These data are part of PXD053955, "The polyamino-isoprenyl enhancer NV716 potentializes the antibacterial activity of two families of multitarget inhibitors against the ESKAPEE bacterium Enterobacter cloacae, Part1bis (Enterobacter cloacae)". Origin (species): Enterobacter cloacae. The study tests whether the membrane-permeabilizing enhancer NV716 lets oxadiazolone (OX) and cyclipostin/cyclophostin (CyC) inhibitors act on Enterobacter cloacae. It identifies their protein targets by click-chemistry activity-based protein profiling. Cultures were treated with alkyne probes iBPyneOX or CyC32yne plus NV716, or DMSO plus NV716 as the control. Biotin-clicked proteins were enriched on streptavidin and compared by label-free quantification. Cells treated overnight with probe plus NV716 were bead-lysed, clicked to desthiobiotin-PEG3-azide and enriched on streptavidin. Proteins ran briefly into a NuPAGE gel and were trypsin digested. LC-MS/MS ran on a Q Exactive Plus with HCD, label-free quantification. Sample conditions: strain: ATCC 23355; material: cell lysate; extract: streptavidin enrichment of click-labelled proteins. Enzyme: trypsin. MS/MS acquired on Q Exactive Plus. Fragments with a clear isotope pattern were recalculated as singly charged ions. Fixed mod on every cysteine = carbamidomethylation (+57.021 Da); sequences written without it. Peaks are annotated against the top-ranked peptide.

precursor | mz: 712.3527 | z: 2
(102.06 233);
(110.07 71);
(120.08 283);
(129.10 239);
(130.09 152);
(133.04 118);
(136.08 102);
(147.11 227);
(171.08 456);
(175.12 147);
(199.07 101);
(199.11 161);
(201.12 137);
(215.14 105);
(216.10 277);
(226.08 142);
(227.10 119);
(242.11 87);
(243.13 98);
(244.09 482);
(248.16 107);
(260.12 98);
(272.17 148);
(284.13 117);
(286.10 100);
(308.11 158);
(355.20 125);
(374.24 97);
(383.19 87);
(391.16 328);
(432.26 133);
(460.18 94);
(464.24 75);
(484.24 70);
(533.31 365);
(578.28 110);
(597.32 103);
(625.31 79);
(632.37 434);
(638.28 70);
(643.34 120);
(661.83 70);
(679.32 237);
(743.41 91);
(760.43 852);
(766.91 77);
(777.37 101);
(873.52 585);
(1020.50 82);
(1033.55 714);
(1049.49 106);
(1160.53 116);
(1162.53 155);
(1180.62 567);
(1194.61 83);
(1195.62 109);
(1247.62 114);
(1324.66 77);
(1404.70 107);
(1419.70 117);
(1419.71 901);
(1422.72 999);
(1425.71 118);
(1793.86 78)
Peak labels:
y1 175.12
y4 432.26
y5 533.31
y6 632.37
y7 760.43
y8 873.52
y9 1033.55
y10 1180.62
b2 244.09
b3 391.16
y7-17 743.41
b2-18 226.08
a2 216.10
internal-VT 201.12
internal-TGT-18 242.11
internal-TGT 260.12
internal-FC 308.11
imm E 102.06
imm F 120.08
imm C(cam) 133.04
Rank 1: NEFCIQVTGTVR, 99%
PTMs: only the fixed ones
Molecular formula: C60H98N18O20S
Calculated monoisotopic mass: 1422.6925 Da
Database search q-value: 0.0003